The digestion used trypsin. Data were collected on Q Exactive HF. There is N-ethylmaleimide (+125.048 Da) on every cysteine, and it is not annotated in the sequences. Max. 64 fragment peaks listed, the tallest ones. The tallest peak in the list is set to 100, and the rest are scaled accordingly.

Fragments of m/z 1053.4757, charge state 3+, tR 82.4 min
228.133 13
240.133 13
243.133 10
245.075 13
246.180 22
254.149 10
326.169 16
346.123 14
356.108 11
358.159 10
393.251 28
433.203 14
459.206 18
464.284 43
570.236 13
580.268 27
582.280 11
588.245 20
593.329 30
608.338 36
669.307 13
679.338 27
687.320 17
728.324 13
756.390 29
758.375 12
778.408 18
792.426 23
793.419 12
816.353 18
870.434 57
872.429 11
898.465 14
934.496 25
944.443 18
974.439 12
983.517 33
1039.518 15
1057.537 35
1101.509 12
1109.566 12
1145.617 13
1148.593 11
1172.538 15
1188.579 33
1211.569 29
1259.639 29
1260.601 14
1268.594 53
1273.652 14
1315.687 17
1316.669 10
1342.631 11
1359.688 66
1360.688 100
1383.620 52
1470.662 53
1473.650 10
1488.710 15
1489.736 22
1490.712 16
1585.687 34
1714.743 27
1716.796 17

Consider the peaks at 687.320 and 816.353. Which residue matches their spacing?
Gap of 129.033 observed, consistent with residue mass 129.043 for glutamate (E).

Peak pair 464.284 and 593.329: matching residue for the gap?
Gap: 129.045 | Match: glutamate (E) | Residue mass: 129.043

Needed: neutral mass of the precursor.
Using (m/z − 1.00728) × 3, the mass is 3157.405 Da.

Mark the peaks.
246.180 (y_2 +VK), 393.251 (y_3 +F), 464.284 (y_4 +A), 593.329 (y_5 +E), 756.390 (y_6 +Y), 870.434 (y_7 +N), 983.517 (y_8 +I), 1211.569 (y_9 +C), 1268.594 (y_10 +G), 1383.620 (y_11 +N[Deamidated]), 1470.662 (y_12 +S), 1585.687 (y_13 +D), 1714.743 (y_14 +E), 459.206 (b_4), 588.245 (b_5 +E), 687.320 (b_6 +V), 816.353 (b_7 +E), 944.443 (b_8 +K), 1057.537 (b_9 +L), 1188.579 (b_10 +M), 1259.639 (b_11 +A), 974.439 (b_18^2), 326.169 (b_3-H2O), 570.236 (b_5-H2O), 669.307 (b_6-H2O), 1039.518 (b_9-H2O), 228.133 (int(IN)), 245.075 (int(ED)), 346.123 (int(TED)), 358.159 (int(EVE))

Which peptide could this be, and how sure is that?
1. LTEDEVEKLMAGQEDSN[Deamidated]GCINYEAFVK: very high

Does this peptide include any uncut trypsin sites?
Yes, 1: after K8.

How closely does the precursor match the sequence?
The calculated m/z equals 1053.4775; accordingly, the error equals -1.7 ppm.